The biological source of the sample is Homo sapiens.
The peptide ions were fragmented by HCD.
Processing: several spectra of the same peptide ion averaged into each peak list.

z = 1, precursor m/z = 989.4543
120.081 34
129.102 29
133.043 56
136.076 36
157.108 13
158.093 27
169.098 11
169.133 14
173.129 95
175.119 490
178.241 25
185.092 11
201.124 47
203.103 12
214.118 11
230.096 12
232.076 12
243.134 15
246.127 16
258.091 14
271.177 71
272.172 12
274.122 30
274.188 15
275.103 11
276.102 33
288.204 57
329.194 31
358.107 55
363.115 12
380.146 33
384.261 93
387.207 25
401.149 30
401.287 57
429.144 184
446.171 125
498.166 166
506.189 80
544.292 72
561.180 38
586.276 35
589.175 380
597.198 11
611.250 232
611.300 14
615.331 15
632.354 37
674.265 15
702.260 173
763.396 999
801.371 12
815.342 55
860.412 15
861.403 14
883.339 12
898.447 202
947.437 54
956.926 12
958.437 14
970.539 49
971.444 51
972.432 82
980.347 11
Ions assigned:
immonium C(cam) 133.043
y1-H2O 157.108
y1 175.119
internal-AC[+57.0215] 232.076
internal-C[+57.0215]L-CO 246.127
internal-C[+57.0215]L 274.122
y2 288.204
b3 358.107
internal-MAC[+57.0215] 363.115
internal-C[+57.0215]LI 387.207
a4 401.149
y3 401.287
b4 429.144
y4-NH3 544.292
a5 561.180
b5 589.175
y5-NH3 615.331
y5 632.354
a6 674.265
b6 702.260
y6 763.396
b7 815.342
y7-H2O 860.412
y7-NH3 861.403
precursor-H2O 971.444
precursor-NH3 972.432
Call: Q[-17.0265]DMAC[+57.0215]LIR
Confidence: 0.99
Other candidates: none close
Modified residues: cyclisation to pyroglutamate on Q1 and carbamidomethylation on C5
Share of listed intensity explained: 63%
Order not shown by the fragments: Q1-D2